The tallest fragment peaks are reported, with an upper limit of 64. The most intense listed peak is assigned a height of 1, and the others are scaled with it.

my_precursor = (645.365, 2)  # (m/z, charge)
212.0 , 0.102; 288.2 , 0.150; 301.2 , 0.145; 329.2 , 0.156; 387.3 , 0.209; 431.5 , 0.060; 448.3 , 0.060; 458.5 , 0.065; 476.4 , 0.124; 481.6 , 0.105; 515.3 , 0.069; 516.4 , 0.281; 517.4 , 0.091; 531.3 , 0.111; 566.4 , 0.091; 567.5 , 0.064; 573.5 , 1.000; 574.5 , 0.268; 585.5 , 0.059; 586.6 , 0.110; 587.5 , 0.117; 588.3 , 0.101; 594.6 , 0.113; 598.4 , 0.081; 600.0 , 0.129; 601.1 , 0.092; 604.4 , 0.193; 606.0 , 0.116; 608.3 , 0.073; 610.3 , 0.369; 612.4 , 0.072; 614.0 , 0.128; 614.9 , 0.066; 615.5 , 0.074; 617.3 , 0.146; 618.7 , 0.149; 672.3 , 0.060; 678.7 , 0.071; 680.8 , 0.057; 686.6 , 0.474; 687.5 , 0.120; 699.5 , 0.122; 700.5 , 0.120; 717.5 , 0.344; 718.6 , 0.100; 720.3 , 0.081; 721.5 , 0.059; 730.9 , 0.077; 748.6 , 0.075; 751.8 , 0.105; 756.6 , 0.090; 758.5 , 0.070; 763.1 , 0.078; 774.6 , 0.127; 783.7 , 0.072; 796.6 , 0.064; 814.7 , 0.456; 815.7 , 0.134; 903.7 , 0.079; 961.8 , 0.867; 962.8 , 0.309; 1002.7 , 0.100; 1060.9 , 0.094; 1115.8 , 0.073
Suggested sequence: ASAVFQLGEVLR (very strong, 99%)
Bond coverage: 11 of 11
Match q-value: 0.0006
Measured neutral mass: 1288.715 Da
Stretches of unproven order: none
Ion assignments:
| m/z | ion |
|---|---|
| 288.2 | y2 |
| 329.2 | b4 |
| 387.3 | y3 |
| 448.3 | a5 |
| 458.5 | b5-H2O |
| 476.4 | b5 |
| 481.6 | y8++ |
| 516.4 | y4 |
| 517.4 | y4 isotope |
| 531.3 | y9++ |
| 566.4 | y10++ |
| 573.5 | y5 |
| 574.5 | y5 isotope |
| 587.5 | b6-NH3 |
| 604.4 | b6 |
| 610.3 | y11++ |
| 686.6 | y6 |
| 687.5 | y6 isotope |
| 699.5 | b7-H2O |
| 717.5 | b7 |
| 718.6 | b7 isotope |
| 756.6 | b8-H2O |
| 774.6 | b8 |
| 796.6 | y7-H2O |
| 814.7 | y7 |
| 815.7 | y7 isotope |
| 903.7 | b9 |
| 961.8 | y8 |
| 962.8 | y8 isotope |
| 1002.7 | b10 |
| 1060.9 | y9 |
| 1115.8 | b11 |

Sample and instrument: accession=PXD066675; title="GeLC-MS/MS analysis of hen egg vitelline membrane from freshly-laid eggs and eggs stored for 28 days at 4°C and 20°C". The sample is from Gallus gallus. Sample details: strain: Lohmann Tradition laying hens; material: egg vitelline membrane; time: 28 days storage; treatment: storage at 4 °C. Cleavage enzyme: trypsin. Instrument: LTQ Orbitrap Velos. Fragment tolerance: 0.5 m/z.